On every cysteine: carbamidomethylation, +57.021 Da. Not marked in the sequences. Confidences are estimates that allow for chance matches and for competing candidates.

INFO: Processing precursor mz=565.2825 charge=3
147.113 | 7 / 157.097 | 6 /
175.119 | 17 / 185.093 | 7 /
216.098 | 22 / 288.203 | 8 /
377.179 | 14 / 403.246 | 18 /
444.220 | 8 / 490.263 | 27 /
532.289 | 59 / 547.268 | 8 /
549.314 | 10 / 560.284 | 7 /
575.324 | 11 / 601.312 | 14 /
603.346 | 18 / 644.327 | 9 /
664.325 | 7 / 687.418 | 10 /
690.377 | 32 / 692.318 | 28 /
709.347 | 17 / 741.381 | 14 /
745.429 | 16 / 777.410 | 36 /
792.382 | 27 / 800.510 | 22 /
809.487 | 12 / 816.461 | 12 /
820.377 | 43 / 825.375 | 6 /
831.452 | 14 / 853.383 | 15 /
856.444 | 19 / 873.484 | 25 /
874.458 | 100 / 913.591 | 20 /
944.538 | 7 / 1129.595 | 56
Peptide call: RFVECQPSSLLSDR
Certainty: 0.99
Modified residues: only the fixed ones; Calculated mass: 1692.8254 Da; Mass error: +0.2 ppm; Matched intensity: 57%; Bonds covered: 10 of 13; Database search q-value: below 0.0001; Protein: Uncharacterized protein (g.31530, A0A1B6GWY4); Position in protein: 311-324; Measured neutral mass: 1692.826 Da; Residues the ladder does not order: R1-V3, S12-D13
Annotation:
147.113 | 7 [?] / 157.097 | 6 [int. PS-CO] /
175.119 | 17 [y1] / 185.093 | 7 [int. PS] /
216.098 | 22 [?] / 288.203 | 8 [?] /
377.179 | 14 [y3] / 403.246 | 18 [b3] /
444.220 | 8 [?] / 490.263 | 27 [y4] /
532.289 | 59 [b4] / 547.268 | 8 [?] /
549.314 | 10 [?] / 560.284 | 7 [?] /
575.324 | 11 [?] / 601.312 | 14 [?] /
603.346 | 18 [y5] / 644.327 | 9 [?] /
664.325 | 7 [a5] / 687.418 | 10 [?] /
690.377 | 32 [y6] / 692.318 | 28 [b5] /
709.347 | 17 [?] / 741.381 | 14 [?] /
745.429 | 16 [?] / 777.410 | 36 [y7] /
792.382 | 27 [a6] / 800.510 | 22 [?] /
809.487 | 12 [?] / 816.461 | 12 [?] /
820.377 | 43 [b6] / 825.375 | 6 [?] /
831.452 | 14 [?] / 853.383 | 15 [?] /
856.444 | 19 [y8-H2O] / 873.484 | 25 [?] /
874.458 | 100 [y8] / 913.591 | 20 [?] /
944.538 | 7 [?] / 1129.595 | 56 [?]
Likely interfering peptide: GSIGAGILAM[Oxidation]PK, 2+, precursor 565.82. Ions: y1 147.11, y5 575.32, y7 745.43, y8 816.46, y9 873.48

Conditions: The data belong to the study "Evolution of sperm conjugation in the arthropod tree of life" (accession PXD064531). Recorded for this sample: organism: Cuerna striata; material: spermatostyles (pooled from several males); extract: SDS-PAGE gel slice, in-gel tryptic digest; fraction: gel slice 3. The enzyme used for digestion was trypsin. Note that the instrument was Orbitrap Fusion Lumos.